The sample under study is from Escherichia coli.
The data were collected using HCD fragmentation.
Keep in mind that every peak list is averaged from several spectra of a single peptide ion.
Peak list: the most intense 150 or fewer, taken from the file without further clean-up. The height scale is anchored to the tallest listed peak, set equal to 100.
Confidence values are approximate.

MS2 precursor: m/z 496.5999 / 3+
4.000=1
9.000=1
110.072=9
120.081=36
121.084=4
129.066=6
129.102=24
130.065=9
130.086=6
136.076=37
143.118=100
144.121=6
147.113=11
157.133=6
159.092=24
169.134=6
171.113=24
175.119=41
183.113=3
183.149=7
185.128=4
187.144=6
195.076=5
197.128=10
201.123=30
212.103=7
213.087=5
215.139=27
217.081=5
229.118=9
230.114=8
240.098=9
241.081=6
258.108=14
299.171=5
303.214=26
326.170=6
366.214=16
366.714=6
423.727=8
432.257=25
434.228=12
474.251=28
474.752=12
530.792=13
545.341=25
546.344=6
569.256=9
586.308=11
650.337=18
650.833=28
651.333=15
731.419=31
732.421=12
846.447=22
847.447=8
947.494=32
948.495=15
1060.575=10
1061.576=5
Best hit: GLQEITDWIEKR (confidence 99%)
Modified residues: none | Theoretical neutral mass: 1486.7780 Da | Cleavages seen: 10 of 11 | From protein: Esterase FrsA (frsA, P04335) | Residues: 401-412 | Organism: Escherichia coli | Residues whose order the peaks leave open: G1-L2
Fragment annotation:
143.12 a2
144.12 a2 isotope
159.09 immonium W
171.11 b2
175.12 y1
187.14 int IT-CO
197.13 int IT-H2O
215.14 int IT
217.08 int TD
230.11 int QE-CO
240.10 int QE-H2O
258.11 int QE
299.17 b3
303.21 y2
366.21 y5^2+
366.71 y5^2+ isotope
423.73 y6^2+
432.26 y3
474.25 y7^2+
474.75 y7^2+ isotope
530.79 y8^2+
545.34 y4
546.34 y4 isotope
586.31 y9-H2O^2+
650.34 y10-H2O^2+
650.83 y10-NH3^2+
651.33 y10-NH3^2+ isotope
731.42 y5
732.42 y5 isotope
846.45 y6
847.45 y6 isotope
947.49 y7
948.50 y7 isotope
1060.58 y8
1061.58 y8 isotope